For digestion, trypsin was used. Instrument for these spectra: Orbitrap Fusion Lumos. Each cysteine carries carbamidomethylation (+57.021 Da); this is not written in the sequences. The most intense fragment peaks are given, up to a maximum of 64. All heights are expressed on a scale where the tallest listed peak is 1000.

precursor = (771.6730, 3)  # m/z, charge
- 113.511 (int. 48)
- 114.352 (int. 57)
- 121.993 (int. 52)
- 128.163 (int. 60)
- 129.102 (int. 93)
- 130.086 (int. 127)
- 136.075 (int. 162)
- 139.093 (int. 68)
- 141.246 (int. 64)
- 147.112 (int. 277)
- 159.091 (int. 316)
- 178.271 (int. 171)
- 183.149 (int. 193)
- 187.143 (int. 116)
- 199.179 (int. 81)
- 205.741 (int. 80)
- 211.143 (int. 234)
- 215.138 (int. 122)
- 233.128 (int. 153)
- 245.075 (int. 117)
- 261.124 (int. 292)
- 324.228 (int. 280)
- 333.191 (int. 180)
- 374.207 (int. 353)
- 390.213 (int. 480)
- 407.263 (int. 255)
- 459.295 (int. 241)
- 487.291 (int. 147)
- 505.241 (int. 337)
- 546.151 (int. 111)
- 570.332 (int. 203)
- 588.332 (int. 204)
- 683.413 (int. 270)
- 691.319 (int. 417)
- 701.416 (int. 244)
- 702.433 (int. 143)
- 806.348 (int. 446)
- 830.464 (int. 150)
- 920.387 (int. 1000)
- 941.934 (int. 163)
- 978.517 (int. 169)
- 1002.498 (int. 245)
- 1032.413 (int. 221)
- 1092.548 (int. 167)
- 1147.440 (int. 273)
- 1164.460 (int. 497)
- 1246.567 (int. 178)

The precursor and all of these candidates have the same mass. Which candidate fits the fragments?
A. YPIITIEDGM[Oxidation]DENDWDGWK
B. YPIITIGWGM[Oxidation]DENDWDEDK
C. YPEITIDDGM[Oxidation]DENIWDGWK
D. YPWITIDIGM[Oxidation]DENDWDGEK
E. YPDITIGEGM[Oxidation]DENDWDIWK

A
b and y ions that find a matching peak: 14 for A, 6 for B, 6 for C, 2 for D and 3 for E.

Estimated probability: 98%
Marked peaks:
- 920.387: y_7
- 1164.460: y_9
- 390.213: y_3
- 806.348: y_6
- 691.319: y_5
- 374.207: b_3
- 505.241: y_4
- 159.091: immonium W
- 261.124: b_2
- 324.228: internal PII
- 147.112: y_1
- 1147.440: y_9-NH3
- 683.413: b_6-H2O
- 701.416: b_6
- 459.295: a_4
- 211.143: internal PI
- 1032.413: y_8-NH3
- 588.332: b_5
- 570.332: b_5-H2O
- 183.149: internal PI-CO
- 333.191: y_2
- 1246.567: b_11-H2O
- 136.075: immonium Y
- 233.128: a_2
- 830.464: b_7
- 487.291: b_4
- 130.086: y_1-NH3
- 215.138: internal IT
- 245.075: internal ED
- 187.143: internal IT-CO
- 129.102: y_1-H2O